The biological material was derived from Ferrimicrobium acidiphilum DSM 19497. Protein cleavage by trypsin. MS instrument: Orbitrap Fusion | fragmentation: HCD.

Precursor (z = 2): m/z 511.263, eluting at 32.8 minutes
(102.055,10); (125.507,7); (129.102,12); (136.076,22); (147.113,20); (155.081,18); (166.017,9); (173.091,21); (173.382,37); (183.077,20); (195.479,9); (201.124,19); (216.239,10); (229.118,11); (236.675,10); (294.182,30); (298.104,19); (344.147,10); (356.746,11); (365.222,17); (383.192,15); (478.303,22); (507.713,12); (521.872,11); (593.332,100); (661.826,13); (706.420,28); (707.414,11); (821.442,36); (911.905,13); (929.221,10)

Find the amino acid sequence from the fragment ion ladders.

Given a precursor m/z of 511.263 and a charge of 2+, the neutral mass equals 1020.511 Da.

Here is the y series, read from the C-terminus and starting from water plus a proton (19.018):
y1 147.113: +128.095 = K
y2 294.182: +147.069 = F
y3 365.222: +71.040 = A
y4 478.303: +113.081 = L/I
y5 593.332: +115.029 = D
y6 706.420: +113.088 = L/I
y7 821.442: +115.022 = D
MH+ minus the last y ion: 200.08 = a gap that fits A + E (order open)

From these steps alone: {200.08}DLDLAFK. L stands for leucine or isoleucine, which have the same mass.

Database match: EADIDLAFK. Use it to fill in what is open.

The gap of 200.08 is EA, calculated 200.080.
The whole peptide comes to 1020.513 Da, against 1020.511 measured.

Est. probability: 0.99
Fragment assignments:
mz,ion
102.055,a1
129.102,y1-H2O
147.113,y1
173.091,a2
183.077,b2-H2O
201.124,internal-DI-CO
229.118,internal-DI
294.182,y2
298.104,b3-H2O
344.147,internal-DID
365.222,y3
478.303,y4
593.332,y5
706.420,y6
821.442,y7